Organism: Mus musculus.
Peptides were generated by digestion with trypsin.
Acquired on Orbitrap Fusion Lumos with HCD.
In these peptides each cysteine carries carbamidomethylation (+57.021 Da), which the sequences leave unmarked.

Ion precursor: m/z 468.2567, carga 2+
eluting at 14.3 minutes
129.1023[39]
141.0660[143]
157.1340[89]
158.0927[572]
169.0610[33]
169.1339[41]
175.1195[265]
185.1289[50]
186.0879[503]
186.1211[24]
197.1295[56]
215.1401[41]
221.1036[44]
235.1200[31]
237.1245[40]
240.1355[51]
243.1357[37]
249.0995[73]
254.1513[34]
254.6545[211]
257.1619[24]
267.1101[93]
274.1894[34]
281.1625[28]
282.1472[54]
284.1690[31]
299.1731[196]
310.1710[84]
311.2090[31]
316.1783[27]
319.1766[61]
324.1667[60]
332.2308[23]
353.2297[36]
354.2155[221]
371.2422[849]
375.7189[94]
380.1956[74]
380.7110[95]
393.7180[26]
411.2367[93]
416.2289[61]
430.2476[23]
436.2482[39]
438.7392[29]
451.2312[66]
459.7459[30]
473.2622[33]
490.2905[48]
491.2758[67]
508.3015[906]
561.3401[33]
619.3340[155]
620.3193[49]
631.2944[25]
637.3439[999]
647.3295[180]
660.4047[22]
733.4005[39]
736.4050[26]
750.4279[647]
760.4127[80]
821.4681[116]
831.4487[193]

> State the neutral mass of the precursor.
Multiplying (m/z − 1.00728) by 2 gives a neutral mass of 934.499 Da.

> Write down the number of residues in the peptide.
8 residues long.

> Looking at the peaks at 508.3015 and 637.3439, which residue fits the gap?
A gap of 129.0424 fits glutamate (E), residue mass 129.0426.

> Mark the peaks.
175.12 = y1, 274.19 = y2, 371.24 = y3, 508.30 = y4, 254.65 = y4++, 637.34 = y5, 319.18 = y5++, 750.43 = y6, 375.72 = y6++, 821.47 = y7, 411.24 = y7++, 186.09 = b2, 299.17 = b3, 257.16 = y2-NH3, 353.23 = y3-H2O, 354.22 = y3-NH3, 490.29 = y4-H2O, 491.28 = y4-NH3, 619.33 = y5-H2O, 620.32 = y5-NH3, 310.17 = y5-H2O++, 733.40 = y6-NH3, 169.06 = b2-NH3, 281.16 = b3-H2O, 282.15 = b3-NH3, 158.09 = a2, 459.75 = p-NH3++, 157.13 = internal-AI-CO, 169.13 = internal-PV-CO, 185.13 = internal-AI, 197.13 = internal-PV, 215.14 = internal-IE-CO, 235.12 = internal-HP, 243.14 = internal-IE, 249.10 = internal-EH-H2O, 267.11 = internal-EH, 380.20 = internal-IEH, 451.23 = internal-AIEH

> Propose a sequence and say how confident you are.
NAIEHPVR (secure, 99%)

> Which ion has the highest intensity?
The ion y5 gives the peak at m/z 637.3439; it corresponds to the last 5 residues (EHPVR), charge 1+.

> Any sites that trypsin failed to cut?
No.

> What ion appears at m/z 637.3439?
The m/z 637.3439 peak is y5, meaning the last 5 residues (EHPVR), charge 1+.

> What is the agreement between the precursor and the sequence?
m/z (calc) = 468.2565; error = +0.4 ppm.